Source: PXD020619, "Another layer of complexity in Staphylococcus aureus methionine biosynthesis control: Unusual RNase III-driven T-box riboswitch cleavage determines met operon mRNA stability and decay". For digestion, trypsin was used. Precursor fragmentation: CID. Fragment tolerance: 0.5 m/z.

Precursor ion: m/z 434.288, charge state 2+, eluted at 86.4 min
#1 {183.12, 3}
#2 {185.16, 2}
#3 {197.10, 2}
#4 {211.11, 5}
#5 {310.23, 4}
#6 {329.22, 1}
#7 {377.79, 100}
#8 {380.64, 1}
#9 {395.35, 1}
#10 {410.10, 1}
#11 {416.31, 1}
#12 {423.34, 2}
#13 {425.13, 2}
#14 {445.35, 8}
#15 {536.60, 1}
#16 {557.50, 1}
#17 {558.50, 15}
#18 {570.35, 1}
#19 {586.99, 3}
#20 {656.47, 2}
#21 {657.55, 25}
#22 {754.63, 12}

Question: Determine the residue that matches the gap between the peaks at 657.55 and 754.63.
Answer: Spacing 97.08 -> proline (P), residue mass 97.05.

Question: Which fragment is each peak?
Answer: y3 at 445.35; y4 at 558.50; y5 at 657.55; y6 at 754.63; y6 2+ at 377.79; b2 at 211.11; b3 at 310.23; a2 at 183.12

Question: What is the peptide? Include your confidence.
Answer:
#1 IPVIFIR(+10.01), probability 0.99

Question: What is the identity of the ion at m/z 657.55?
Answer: At m/z 657.55: y5, corresponding to the last 5 residues (VIFIR), charge 1+.